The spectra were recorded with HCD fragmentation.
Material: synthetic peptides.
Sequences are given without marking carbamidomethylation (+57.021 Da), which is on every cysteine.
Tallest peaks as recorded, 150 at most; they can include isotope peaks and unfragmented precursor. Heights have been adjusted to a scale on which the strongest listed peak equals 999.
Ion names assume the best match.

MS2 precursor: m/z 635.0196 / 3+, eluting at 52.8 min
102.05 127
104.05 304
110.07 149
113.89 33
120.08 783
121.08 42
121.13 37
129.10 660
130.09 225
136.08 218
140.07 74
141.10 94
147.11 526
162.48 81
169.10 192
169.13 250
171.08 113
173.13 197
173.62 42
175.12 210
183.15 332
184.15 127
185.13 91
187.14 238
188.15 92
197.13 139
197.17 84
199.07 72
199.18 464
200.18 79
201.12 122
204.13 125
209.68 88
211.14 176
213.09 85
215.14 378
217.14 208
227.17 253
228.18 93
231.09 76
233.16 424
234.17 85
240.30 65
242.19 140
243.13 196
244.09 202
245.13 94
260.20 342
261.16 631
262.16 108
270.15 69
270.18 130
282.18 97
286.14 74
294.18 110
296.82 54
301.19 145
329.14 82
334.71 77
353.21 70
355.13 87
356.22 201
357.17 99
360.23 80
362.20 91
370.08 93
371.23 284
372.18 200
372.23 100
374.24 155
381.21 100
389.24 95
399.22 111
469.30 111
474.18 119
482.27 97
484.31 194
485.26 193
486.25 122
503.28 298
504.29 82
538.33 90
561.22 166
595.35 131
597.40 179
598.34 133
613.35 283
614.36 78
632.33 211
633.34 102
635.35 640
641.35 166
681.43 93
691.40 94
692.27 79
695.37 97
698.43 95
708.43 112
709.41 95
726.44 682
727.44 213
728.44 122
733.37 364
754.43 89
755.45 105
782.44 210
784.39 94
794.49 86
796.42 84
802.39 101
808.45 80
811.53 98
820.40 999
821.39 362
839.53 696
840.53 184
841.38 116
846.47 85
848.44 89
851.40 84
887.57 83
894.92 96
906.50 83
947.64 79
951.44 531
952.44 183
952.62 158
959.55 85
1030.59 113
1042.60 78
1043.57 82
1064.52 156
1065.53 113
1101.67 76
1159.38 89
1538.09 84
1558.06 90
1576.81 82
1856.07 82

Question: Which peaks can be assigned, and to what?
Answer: y(1) +K = 147.11, y(2) +L = 260.20, y(3) +E = 389.24, y(4) +N = 503.28, y(5) +E = 632.33, y(6) +T = 733.37, y(7) +S = 820.40, y(8) +M = 951.44, y(9) +L = 1064.52, b(2) +IK = 242.19, b(3) +E = 371.23, b(4) +L = 484.31, b(5) +E = 613.35, b(6) +L = 726.44, b(7) +L = 839.53, y(1)-H2O = 129.10, y(1)-NH3 = 130.09, y(4)-NH3 = 486.25, y(7)-H2O = 802.39, b(3)-H2O = 353.21, b(5)-H2O = 595.35, b(6)-H2O = 708.43, b(6)-NH3 = 709.41, a(7) = 811.53, internal LEL = 356.22, internal ELE = 372.18, internal LELL = 469.30, internal TENE = 474.18, internal ELEL = 485.26, immonium E = 102.05, immonium M = 104.05, b(5) isotope = 614.36, y(5) isotope = 633.34, b(6) isotope = 727.44, b(6) 2nd isotope = 728.44, b(7) isotope = 840.53, y(8) isotope = 952.44, y(9) isotope = 1065.53

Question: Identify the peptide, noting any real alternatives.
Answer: IKELELLLMSTENELK
Confidence in the match: very strong, 99%

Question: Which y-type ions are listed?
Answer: y1, y2, y3, y4, y5, y6, y7, y8 and y9.

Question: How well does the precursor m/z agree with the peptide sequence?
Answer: m/z calculated: 635.0201. Resulting error: -0.7 ppm.

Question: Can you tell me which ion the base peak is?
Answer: It is y(7) at m/z 820.40: the last 7 residues (STENELK), charge 1+.

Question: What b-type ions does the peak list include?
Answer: b2, b3, b4, b5, b6 and b7.